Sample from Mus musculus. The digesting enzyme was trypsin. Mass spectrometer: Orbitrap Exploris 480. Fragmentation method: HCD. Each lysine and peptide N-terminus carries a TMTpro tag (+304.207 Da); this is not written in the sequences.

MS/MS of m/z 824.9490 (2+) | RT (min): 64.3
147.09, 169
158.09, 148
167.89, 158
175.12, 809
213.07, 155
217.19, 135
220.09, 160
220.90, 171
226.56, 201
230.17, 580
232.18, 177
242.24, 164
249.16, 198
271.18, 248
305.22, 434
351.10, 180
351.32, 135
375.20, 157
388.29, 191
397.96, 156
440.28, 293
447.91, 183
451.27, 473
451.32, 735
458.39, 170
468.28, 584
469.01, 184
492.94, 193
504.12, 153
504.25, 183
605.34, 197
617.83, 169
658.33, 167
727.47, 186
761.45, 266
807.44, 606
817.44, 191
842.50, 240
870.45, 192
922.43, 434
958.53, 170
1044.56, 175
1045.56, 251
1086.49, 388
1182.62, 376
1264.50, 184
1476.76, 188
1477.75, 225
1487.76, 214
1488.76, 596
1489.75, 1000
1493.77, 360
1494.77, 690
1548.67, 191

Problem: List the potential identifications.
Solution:
  YHSDDYIK (95%)

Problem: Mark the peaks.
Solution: 451.32 y1 +K, 727.47 y3 +YI, 842.50 y4 +D, 1044.56 y6 +SD, 468.28 b1 +Y, 605.34 b2 +H, 922.43 b5 +SDD, 440.28 a1, 305.22 tag ion

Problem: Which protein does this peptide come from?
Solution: Histone deacetylase 1 (Hdac1, O09106), residues 67 to 74.

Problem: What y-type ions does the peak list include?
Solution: y1, y3, y4 and y6.

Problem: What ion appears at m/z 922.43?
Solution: The peak at m/z 922.43 is b5: the first 5 residues (YHSDD), charge 1+.

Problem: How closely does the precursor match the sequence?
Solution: We calculate m/z 824.9450, so the error is +4.9 ppm.